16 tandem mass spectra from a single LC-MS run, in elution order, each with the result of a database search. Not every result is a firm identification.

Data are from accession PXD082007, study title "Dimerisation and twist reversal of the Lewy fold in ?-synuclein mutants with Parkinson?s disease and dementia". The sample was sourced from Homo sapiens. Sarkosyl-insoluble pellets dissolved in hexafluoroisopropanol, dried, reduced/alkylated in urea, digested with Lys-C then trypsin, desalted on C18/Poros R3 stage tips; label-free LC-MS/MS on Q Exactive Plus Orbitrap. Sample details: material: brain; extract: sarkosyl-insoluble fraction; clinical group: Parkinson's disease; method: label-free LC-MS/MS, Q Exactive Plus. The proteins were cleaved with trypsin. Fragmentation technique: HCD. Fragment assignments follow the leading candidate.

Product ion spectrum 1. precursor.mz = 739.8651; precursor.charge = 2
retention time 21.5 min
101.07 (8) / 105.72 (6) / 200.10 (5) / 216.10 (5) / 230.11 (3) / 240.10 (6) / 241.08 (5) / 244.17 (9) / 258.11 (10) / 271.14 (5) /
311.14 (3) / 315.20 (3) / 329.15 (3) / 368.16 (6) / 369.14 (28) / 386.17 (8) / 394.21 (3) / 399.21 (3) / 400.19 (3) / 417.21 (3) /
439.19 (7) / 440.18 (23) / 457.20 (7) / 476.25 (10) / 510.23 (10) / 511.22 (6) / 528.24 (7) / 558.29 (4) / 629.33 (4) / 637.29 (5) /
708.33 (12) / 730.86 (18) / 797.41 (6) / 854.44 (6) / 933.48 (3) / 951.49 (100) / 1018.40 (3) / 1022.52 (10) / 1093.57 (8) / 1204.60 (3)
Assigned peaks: 244.17 is y2 +PK; 315.20 is y3 +A; 558.29 is y6 +GGE; 629.33 is y7 +A; 797.41 is y9 +PA; 399.21 is y9²⁺; 854.44 is y10 +G; 951.49 is y11 +P; 476.25 is y11²⁺; 1022.52 is y12 +A; 1093.57 is y13 +A; 258.11 is b2 +QE; 386.17 is b3 +Q; 457.20 is b4 +A; 528.24 is b5 +A; 933.48 is y11-H2O; 1204.60 is y14-NH3; 240.10 is b2-H2O; 241.08 is b2-NH3; 368.16 is b3-H2O; 369.14 is b3-NH3; 439.19 is b4-H2O; 440.18 is b4-NH3; 510.23 is b5-H2O; 511.22 is b5-NH3; 101.07 is a1; 230.11 is a2; 730.86 is p-H2O²⁺; 200.10 is int QA; 271.14 is int QAA; 311.14 is int EQA-H2O; 329.15 is int EQA; 394.21 is int PGPAA; 400.19 is int EQAA
Ranked matches:
* QEQAAPGPAAGGEAPK, 99%
Mass error: -0.3 ppm | Cleavage: one end was not made by the enzyme

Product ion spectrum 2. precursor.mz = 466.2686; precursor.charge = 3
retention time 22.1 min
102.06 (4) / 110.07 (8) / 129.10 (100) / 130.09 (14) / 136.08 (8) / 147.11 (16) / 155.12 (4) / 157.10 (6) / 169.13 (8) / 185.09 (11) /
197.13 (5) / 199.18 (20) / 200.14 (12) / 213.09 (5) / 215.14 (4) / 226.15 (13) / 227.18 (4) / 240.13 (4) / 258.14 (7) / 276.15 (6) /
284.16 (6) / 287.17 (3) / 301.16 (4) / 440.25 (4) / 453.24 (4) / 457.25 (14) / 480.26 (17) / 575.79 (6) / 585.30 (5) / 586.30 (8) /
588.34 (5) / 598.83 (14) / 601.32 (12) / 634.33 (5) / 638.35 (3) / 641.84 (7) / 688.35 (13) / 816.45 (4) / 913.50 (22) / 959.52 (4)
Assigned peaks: 147.11 is y1 +K; 276.15 is y2 +E; 601.32 is y5 +PVE; 301.16 is y5²⁺; 688.35 is y6 +S; 816.45 is y7 +K; 913.50 is y8 +P; 457.25 is y8²⁺; 598.83 is y11²⁺ +SPV; 200.14 is b2 +AK; 287.17 is b3 +S; 129.10 is y1-H2O; 130.09 is y1-NH3; 258.14 is y2-H2O; 284.16 is int SPV; 638.35 is int PKSPVE; 102.06 is immonium E
Ranked matches:
* AKSPVPKSPVEEK as its M+1 isotope, 99%

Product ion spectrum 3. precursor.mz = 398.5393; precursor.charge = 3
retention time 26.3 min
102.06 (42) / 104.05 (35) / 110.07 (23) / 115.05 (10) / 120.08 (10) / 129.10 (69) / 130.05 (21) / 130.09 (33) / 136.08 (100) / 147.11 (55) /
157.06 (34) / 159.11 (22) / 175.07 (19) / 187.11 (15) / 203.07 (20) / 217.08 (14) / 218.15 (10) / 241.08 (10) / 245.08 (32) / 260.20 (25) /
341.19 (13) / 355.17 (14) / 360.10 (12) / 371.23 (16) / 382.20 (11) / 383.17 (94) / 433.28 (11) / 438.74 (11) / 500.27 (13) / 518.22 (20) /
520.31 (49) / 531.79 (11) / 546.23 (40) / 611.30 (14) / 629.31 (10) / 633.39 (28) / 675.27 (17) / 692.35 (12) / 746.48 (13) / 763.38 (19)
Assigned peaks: 147.11 is y1 +K; 218.15 is y2 +A; 433.28 is y4 +SK; 520.31 is y5 +S; 633.39 is y6 +L; 746.48 is y7 +L; 203.07 is b2 +SD; 129.10 is y1-H2O; 130.09 is y1-NH3; 175.07 is a2; 360.10 is int DDE; 102.06 is immonium E
Ranked matches:
* SDDELLSSKAK as its M+1 isotope, 99%

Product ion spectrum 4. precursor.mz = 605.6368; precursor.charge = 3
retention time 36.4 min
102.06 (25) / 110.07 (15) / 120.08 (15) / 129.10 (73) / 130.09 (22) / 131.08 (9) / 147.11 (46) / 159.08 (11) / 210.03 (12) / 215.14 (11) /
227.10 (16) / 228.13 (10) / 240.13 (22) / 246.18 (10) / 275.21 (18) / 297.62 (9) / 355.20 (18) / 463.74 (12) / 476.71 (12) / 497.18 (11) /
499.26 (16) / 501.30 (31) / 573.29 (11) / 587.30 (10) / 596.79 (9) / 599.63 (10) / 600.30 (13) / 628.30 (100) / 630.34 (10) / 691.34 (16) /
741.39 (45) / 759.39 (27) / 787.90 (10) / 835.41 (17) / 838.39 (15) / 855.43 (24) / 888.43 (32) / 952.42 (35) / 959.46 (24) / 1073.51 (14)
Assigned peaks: 147.11 is y1 +K; 275.21 is y2 +K; 501.30 is y4 +PE; 630.34 is y5 +E; 759.39 is y6 +E; 888.43 is y7 +E; 959.46 is y8 +A; 1073.51 is y9 +N; 499.26 is b4; 628.30 is b5 +E; 741.39 is b6 +I; 855.43 is b7 +N; 463.74 is b8²⁺ +A; 129.10 is y1-H2O; 130.09 is y1-NH3; 600.30 is a5; 599.63 is p-NH3³⁺; 227.10 is int EP; 228.13 is int IN; 355.20 is int PEK; 102.06 is immonium E
Ranked matches:
* NRDLEINAEEEPEKK as its M+1 isotope, 99%

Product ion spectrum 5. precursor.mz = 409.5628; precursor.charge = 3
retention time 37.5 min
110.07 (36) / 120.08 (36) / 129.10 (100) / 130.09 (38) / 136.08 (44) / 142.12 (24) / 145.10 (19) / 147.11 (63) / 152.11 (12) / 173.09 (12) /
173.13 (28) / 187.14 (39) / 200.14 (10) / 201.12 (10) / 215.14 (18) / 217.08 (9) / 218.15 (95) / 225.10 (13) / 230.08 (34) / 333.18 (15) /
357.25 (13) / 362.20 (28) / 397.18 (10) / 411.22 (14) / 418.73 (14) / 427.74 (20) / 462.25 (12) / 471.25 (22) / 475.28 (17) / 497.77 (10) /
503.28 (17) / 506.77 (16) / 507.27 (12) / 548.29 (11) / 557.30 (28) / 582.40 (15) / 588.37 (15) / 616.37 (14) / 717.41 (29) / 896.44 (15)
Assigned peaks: 147.11 is y1 +K; 218.15 is y2 +A; 333.18 is y3 +D; 503.28 is y5 +AV; 616.37 is y6 +L; 717.41 is y7 +T; 427.74 is y8²⁺ +H; 471.25 is y9²⁺ +S; 506.77 is y10²⁺ +A; 557.30 is y11²⁺ +T; 215.14 is b2 +LT; 129.10 is y1-H2O; 130.09 is y1-NH3; 200.14 is y2-H2O; 201.12 is y2-NH3; 418.73 is y8-H2O²⁺; 462.25 is y9-H2O²⁺; 497.77 is y10-H2O²⁺; 548.29 is y11-H2O²⁺; 187.14 is a2; 145.10 is int TA-CO; 173.09 is int TA; 225.10 is int SH; 397.18 is int TASH; 110.07 is immonium H
Ranked matches:
* LTASHTLAVDAK, 99%
Mass error: -0.1 ppm | Cleavage: one end was not made by the enzyme

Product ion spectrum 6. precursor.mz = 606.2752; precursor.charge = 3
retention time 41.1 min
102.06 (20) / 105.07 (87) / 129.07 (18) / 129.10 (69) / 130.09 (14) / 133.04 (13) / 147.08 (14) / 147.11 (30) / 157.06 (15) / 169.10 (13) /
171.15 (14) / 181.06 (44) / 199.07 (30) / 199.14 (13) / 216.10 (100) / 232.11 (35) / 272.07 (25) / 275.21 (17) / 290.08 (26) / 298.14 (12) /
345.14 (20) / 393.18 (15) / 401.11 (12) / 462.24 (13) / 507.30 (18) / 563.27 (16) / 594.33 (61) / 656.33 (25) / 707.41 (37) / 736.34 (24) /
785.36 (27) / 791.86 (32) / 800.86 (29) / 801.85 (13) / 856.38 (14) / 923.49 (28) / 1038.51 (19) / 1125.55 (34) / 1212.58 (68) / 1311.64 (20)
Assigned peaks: 147.11 is y1 +K; 275.21 is y2 +K; 507.30 is y4 +TM; 594.33 is y5 +S; 707.41 is y6 +L; 923.49 is y8 +SE; 462.24 is y8²⁺; 1038.51 is y9 +D; 1125.55 is y10 +S; 1212.58 is y11 +S; 1311.64 is y12 +V; 656.33 is y12²⁺; 736.34 is y13²⁺ +C[Carbamidomethyl]; 800.86 is y14²⁺ +E; 216.10 is b2 +SQ; 345.14 is b3 +E; 129.10 is y1-H2O; 130.09 is y1-NH3; 791.86 is y14-H2O²⁺; 856.38 is y15-NH3²⁺; 199.07 is b2-NH3; 102.06 is immonium E; 133.04 is immonium C(cam)
Ranked matches:
* SQEC[Carbamidomethyl]VSSDSELSTMKK as its M+1 isotope, 99%

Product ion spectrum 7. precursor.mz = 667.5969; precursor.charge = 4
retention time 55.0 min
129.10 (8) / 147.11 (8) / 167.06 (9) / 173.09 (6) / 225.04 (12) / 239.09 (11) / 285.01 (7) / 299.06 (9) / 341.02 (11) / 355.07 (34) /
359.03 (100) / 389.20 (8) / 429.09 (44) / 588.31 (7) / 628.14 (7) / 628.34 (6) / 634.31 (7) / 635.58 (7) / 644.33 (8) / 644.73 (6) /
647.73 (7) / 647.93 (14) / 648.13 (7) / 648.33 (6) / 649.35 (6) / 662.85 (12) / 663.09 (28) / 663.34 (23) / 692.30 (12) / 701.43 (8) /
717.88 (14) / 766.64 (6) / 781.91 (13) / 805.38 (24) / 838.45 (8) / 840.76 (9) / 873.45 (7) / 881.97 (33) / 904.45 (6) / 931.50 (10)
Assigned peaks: 147.11 is y1 +K; 649.35 is y10²⁺; 717.88 is y11²⁺ +H; 781.91 is y12²⁺ +Q; 838.45 is y13²⁺ +L; 881.97 is y14²⁺ +S; 588.31 is y14³⁺; 931.50 is y15²⁺ +V; 692.30 is b5; 805.38 is b6 +L; 904.45 is b7 +V; 840.76 is b20³⁺; 129.10 is y1-H2O; 873.45 is y14-NH3²⁺; 662.85 is p-H2O⁴⁺; 663.09 is p-NH3⁴⁺; 663.34 is p-NH3⁴⁺ 13C
Ranked matches:
* QERDYLVSLQHQRQEQRPVEK as its M+1 isotope, 90%

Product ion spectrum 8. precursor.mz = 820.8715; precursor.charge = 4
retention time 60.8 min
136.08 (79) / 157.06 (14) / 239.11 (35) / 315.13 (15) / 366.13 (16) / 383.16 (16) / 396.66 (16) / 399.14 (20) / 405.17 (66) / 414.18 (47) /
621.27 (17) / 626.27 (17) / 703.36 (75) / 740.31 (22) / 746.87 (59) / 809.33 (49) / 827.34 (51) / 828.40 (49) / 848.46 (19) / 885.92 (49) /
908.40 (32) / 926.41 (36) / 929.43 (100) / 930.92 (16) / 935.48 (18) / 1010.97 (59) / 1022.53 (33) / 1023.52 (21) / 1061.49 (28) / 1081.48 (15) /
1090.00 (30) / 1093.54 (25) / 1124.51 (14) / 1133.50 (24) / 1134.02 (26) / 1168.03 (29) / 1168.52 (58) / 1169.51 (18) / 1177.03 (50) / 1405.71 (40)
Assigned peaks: 848.46 is y8; 935.48 is y9 +S; 1022.53 is y10 +S; 1093.54 is y11 +A; 1405.71 is y14 +PSQ; 703.36 is y14²⁺; 746.87 is y15²⁺ +S; 828.40 is y16²⁺ +Y; 885.92 is y17²⁺ +D; 929.43 is y18²⁺ +S; 1010.97 is y19²⁺ +Y; 1061.49 is y20²⁺ +T; 1090.00 is y21²⁺ +G; 1133.50 is y22²⁺ +S; 1177.03 is y23²⁺ +S; 239.11 is b2 +TH; 399.14 is b3 +C[Carbamidomethyl]; 626.27 is b5 +LN; 740.31 is b6 +N; 827.34 is b7 +S; 414.18 is b7²⁺; 926.41 is b8 +V; 1081.48 is y21-NH3²⁺; 1124.51 is y22-H2O²⁺; 1168.03 is y23-H2O²⁺; 1168.52 is y23-NH3²⁺; 809.33 is b7-H2O; 405.17 is b7-H2O²⁺; 908.40 is b8-H2O; 621.27 is b12-NH3²⁺; 366.13 is int YSD; 136.08 is immonium Y
Ranked matches:
* THC[Carbamidomethyl]LNNSVSSGTYSDYSPSQASSGSSNTRVK as its M+2 isotope, 99%

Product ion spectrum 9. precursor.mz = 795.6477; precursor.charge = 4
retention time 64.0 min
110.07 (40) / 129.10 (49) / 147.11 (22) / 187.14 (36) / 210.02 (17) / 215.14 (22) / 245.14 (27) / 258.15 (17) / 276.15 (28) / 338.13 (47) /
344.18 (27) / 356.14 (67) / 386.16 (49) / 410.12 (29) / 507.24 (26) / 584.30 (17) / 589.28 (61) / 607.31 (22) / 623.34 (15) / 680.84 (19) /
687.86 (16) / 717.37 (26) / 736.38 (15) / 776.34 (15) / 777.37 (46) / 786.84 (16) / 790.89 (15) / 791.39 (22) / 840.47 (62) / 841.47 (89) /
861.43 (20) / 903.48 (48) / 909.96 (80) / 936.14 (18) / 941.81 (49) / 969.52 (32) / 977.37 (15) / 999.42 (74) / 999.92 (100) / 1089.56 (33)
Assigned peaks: 147.11 is y1 +K; 276.15 is y2 +E; 589.28 is y5 +PSE; 903.48 is y8 +SVK; 861.43 is y17²⁺; 909.96 is y18²⁺ +P; 941.81 is y27³⁺; 356.14 is b3 +MSH; 777.37 is b7; 680.84 is b12²⁺; 129.10 is y1-H2O; 258.15 is y2-H2O; 338.13 is b3-H2O; 790.89 is p-H2O⁴⁺; 584.30 is int PKEQT; 110.07 is immonium H
Ranked matches:
* MSHPPNIPKEQTPAGTSNTTSVSVKPSEEK as its M+1 isotope, 90%

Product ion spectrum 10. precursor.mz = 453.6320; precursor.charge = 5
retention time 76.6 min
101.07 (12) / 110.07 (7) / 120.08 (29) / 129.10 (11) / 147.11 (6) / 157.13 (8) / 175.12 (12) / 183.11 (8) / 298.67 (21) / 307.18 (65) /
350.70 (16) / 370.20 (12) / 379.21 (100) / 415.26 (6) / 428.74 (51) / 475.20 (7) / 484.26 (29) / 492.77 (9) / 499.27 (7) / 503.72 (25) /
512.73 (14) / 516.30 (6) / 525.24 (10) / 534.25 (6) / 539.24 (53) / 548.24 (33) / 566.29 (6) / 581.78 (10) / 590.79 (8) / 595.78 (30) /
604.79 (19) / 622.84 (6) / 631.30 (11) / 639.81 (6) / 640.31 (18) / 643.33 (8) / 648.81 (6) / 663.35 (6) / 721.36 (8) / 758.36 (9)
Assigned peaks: 175.12 is y1 +R; 516.30 is y5; 307.18 is y6²⁺ +P; 350.70 is y7²⁺ +S; 379.21 is y8²⁺ +G; 428.74 is y9²⁺ +V; 492.77 is y10²⁺ +Q; 512.73 is b9²⁺; 548.24 is b10²⁺ +A; 604.79 is b11²⁺ +L; 640.31 is b12²⁺ +A; 499.27 is y5-NH3; 298.67 is y6-NH3²⁺; 370.20 is y8-H2O²⁺; 484.26 is y10-NH3²⁺; 503.72 is b9-H2O²⁺; 539.24 is b10-H2O²⁺; 595.78 is b11-H2O²⁺; 631.30 is b12-H2O²⁺; 101.07 is immonium Q; 110.07 is immonium H; 120.08 is immonium F
Ranked matches:
* ESLFHSEHGALAQVGSPGAGRR as its M+1 isotope, 90%

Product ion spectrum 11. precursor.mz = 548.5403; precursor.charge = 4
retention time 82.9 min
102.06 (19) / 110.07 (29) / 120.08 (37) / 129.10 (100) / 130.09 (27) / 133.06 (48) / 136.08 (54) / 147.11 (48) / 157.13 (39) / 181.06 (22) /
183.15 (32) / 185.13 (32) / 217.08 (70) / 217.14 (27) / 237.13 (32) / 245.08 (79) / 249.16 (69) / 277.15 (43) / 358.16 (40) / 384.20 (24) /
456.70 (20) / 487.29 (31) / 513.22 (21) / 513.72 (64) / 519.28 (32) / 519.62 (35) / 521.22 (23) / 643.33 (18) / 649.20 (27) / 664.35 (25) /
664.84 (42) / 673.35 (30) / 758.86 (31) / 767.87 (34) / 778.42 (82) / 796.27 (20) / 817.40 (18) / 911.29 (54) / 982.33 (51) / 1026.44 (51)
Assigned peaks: 147.11 is y1 +K; 487.29 is y4 +PKD; 673.35 is y11²⁺; 778.42 is y13²⁺ +PL; 519.28 is y13³⁺; 245.08 is b2 +DE; 358.16 is b3 +I; 521.22 is b4 +Y; 129.10 is y1-H2O; 130.09 is y1-NH3; 664.35 is y11-H2O²⁺; 664.84 is y11-NH3²⁺; 217.08 is a2; 102.06 is immonium E; 136.08 is immonium Y; 519.62 is y13³⁺ 13C
Ranked matches:
* DEIYIPLQEEDTKKPKDK as its M+2 isotope, 90%

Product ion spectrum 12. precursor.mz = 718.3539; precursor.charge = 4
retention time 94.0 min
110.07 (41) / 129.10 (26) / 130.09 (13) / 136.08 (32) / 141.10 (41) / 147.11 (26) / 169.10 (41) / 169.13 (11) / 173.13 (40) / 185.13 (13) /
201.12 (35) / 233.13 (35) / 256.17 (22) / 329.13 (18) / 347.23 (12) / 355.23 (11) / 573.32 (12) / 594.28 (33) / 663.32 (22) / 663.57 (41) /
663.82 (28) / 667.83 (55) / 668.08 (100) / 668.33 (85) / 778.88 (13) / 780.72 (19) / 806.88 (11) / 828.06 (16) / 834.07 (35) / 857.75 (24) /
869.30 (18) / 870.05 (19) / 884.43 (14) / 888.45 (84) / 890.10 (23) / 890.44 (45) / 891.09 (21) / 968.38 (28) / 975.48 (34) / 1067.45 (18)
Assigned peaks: 147.11 is y1 +K; 347.23 is y3 +SI; 573.32 is y5 +PE; 888.45 is y8 +PMS; 975.48 is y9 +S; 780.72 is y23³⁺; 834.07 is y24³⁺ +C[Carbamidomethyl]; 857.75 is y25³⁺ +A; 890.10 is y26³⁺ +P; 667.83 is y26⁴⁺; 201.12 is b2 +LS; 129.10 is y1-H2O; 130.09 is y1-NH3; 173.13 is a2; 329.13 is int PAC[Carbamidomethyl]; 110.07 is immonium H; 668.08 is y26⁴⁺ 13C; 668.33 is y26⁴⁺ 13C2; 890.44 is y26³⁺ 13C
Ranked matches:
* LSPAC[Carbamidomethyl]SGTSTPRGNVLASHSPMSPESIK as its M+2 isotope, 70%
* LSPAC[Carbamidomethyl]SGTSTPRGN[Deamidated]VLASHSPMSPESIK as its M+1 isotope, 20%
A deamidated peptide is hard to tell from a heavier isotope of the unmodified one.

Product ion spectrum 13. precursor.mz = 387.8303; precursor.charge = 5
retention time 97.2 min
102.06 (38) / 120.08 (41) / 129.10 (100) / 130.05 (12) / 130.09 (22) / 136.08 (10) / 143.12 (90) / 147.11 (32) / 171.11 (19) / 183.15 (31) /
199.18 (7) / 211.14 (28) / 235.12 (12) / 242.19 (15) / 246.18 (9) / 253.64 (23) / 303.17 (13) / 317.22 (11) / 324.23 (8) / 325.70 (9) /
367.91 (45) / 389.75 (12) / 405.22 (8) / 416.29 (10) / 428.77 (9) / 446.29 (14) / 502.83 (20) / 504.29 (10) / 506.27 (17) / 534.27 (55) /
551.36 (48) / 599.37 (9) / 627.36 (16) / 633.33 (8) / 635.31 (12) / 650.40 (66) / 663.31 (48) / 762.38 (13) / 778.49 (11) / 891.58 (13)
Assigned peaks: 147.11 is y1 +K; 246.18 is y2 +V; 317.22 is y3 +A; 416.29 is y4 +V; 650.40 is y6 +PH; 325.70 is y6²⁺; 778.49 is y7 +K; 389.75 is y7²⁺; 891.58 is y8 +L; 446.29 is y8²⁺; 502.83 is y9²⁺ +L; 551.36 is y10²⁺ +P; 367.91 is y10³⁺; 171.11 is b2 +AV; 129.10 is y1-H2O; 130.09 is y1-NH3; 143.12 is a2; 183.15 is int PL-CO; 211.14 is int PL; 235.12 is int PH; 242.19 is int LK; 324.23 is int PLL; 504.29 is int PHVAV; 534.27 is int TREF; 102.06 is immonium E; 120.08 is immonium F
Ranked matches:
* AVTREFEPLLKPHVAVK as its M+1 isotope, 99%

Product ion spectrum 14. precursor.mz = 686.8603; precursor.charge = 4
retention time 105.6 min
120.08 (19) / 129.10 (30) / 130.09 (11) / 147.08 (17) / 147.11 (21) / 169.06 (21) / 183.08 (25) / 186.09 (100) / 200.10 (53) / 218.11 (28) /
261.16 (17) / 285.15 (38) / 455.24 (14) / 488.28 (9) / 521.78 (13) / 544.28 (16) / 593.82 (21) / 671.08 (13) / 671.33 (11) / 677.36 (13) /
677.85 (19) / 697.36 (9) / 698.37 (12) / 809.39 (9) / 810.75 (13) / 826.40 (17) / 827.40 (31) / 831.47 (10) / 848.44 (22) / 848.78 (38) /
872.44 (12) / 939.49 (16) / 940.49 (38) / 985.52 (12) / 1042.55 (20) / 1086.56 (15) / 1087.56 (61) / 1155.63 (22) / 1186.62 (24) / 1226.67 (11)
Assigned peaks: 147.11 is y1 +K; 261.16 is y2 +N; 488.28 is y4 +NI; 831.47 is y7 +PFV; 810.75 is y22³⁺; 200.10 is b2 +AQ; 848.44 is b16²⁺; 129.10 is y1-H2O; 130.09 is y1-NH3; 183.08 is b2-NH3; 120.08 is immonium F
Ranked matches:
* AQLENASRVNIQGGKEESPFVNINK as its M+2 isotope, 90%

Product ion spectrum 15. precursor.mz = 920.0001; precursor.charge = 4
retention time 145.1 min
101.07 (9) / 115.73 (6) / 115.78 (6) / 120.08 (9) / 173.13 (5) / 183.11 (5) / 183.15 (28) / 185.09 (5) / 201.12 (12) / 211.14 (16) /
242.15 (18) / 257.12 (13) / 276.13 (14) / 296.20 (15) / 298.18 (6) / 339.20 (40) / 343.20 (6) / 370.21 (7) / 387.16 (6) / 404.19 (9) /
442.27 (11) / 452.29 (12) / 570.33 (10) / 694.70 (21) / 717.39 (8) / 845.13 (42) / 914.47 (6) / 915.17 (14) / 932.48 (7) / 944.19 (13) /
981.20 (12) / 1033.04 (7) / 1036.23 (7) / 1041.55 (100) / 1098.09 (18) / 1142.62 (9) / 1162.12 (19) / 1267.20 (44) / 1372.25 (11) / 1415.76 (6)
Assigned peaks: 1041.55 is y19²⁺; 694.70 is y19³⁺; 1098.09 is y20²⁺ +I; 1162.12 is y21²⁺ +Q; 1267.20 is y23²⁺ +PI; 845.13 is y23³⁺; 1372.25 is y25²⁺ +PL; 915.17 is y25³⁺; 1415.76 is y26²⁺ +S; 944.19 is y26³⁺; 201.12 is b2 +VT; 442.27 is b4 +IQ; 570.33 is b5 +Q; 717.39 is b6 +F; 932.48 is b8 +QS; 1142.62 is b10 +PL; 1033.04 is y19-NH3²⁺; 183.11 is b2-H2O; 296.20 is b3-H2O; 914.47 is b8-H2O; 173.13 is a2; 183.15 is int PL-CO; 185.09 is int SP; 211.14 is int PL; 242.15 is int IQ; 257.12 is int QQ; 276.13 is int QF; 298.18 is int SPL; 339.20 is int PIQ; 343.20 is int TIQ; 370.21 is int IQQ; 404.19 is int QQF; 452.29 is int LPIQ; 101.07 is immonium Q; 120.08 is immonium F
Ranked matches:
* VTIQQFQSPLPIQIPSSQATRGPQPGRC[Carbamidomethyl]LIQTK as its M+2 isotope, 90%

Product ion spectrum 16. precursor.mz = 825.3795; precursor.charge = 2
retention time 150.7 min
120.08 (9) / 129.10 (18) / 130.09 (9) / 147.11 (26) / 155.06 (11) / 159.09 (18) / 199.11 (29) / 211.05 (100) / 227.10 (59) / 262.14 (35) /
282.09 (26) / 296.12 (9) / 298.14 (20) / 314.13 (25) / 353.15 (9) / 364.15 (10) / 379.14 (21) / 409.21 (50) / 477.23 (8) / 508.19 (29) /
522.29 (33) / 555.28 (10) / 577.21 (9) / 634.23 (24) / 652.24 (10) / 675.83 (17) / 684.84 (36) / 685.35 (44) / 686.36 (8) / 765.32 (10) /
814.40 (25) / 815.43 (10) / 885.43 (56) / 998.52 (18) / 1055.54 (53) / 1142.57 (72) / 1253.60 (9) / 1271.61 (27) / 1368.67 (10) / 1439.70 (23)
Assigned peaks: no assignments
Ranked matches: none found